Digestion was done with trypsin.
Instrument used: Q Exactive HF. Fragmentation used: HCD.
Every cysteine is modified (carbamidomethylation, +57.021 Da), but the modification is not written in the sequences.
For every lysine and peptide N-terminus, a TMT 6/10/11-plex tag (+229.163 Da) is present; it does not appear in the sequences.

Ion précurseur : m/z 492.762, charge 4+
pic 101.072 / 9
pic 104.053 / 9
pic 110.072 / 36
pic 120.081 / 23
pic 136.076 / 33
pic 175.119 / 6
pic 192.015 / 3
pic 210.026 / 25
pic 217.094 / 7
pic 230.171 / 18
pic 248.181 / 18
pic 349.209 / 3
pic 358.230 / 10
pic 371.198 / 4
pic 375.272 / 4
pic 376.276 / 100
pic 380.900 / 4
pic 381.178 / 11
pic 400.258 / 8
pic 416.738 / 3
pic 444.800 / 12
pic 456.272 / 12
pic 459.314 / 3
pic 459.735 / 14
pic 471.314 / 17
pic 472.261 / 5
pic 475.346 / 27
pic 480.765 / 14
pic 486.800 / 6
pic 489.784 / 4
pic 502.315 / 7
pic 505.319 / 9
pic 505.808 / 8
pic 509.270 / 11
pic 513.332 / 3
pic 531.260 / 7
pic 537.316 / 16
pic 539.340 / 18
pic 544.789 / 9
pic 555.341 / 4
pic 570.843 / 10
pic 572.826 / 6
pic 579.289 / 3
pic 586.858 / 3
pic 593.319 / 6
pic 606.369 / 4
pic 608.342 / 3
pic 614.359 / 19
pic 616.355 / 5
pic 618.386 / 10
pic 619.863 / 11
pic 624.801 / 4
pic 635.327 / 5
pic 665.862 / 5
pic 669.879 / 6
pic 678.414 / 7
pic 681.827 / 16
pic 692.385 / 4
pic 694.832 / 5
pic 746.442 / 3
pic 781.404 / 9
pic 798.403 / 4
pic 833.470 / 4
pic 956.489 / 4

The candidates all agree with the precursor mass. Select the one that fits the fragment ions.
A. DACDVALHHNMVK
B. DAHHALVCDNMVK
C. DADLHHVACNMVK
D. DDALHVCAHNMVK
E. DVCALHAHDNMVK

C.

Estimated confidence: near certain
Annotated peaks: 104.053 -> immonium M | 110.072 -> immonium H | 230.171 -> tag ion | 376.276 -> y(1) | 459.735 -> b(6)²⁺ | 475.346 -> y(2) | 509.270 -> b(7)²⁺ | 531.260 -> b(3) | 544.789 -> b(8)²⁺ | 624.801 -> b(9)²⁺ | 681.827 -> b(10)²⁺ | 781.404 -> b(5)